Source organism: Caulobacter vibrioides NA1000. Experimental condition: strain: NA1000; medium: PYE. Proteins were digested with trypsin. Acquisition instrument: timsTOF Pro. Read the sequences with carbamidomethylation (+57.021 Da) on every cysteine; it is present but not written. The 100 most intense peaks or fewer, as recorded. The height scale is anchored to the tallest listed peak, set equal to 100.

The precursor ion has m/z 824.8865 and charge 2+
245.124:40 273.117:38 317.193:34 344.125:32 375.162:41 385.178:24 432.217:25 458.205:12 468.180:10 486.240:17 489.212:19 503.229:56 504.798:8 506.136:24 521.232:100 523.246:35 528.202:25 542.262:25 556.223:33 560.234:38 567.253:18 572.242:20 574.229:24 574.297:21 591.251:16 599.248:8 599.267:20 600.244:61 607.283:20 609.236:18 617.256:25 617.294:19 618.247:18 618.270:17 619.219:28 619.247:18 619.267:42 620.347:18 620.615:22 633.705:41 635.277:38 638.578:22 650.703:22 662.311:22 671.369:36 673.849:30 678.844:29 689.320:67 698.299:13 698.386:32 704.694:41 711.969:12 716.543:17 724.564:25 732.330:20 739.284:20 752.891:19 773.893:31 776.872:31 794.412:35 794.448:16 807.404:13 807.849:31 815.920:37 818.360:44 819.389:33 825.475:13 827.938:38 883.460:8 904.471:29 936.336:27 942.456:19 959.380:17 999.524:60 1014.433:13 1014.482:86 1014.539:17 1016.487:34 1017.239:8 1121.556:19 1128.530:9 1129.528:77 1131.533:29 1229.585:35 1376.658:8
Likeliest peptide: SGQFTNPVQ(+0.98)DAADAAR [99%]
Modifications: deamidation on Q9 | Molecular formula: C68H105N21O27 | Bonds covered: 10 of 15 | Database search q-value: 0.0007 | Organism: Caulobacter vibrioides | Order not shown by the fragments: S1-Q3, A14-R16
Annotation:
a3: 245.124
b3: 273.117
y3: 317.193
y4: 432.217
y5-NH3: 486.240
b5-H2O: 503.229
b5: 521.232
y6: 574.297
a6: 607.283
b6-H2O: 617.256
b6-NH3: 618.247
b6: 635.277
y7: 689.320
b7: 732.330
y8: 818.360
y10: 1014.482
y11: 1128.530
y12: 1229.585
y13: 1376.658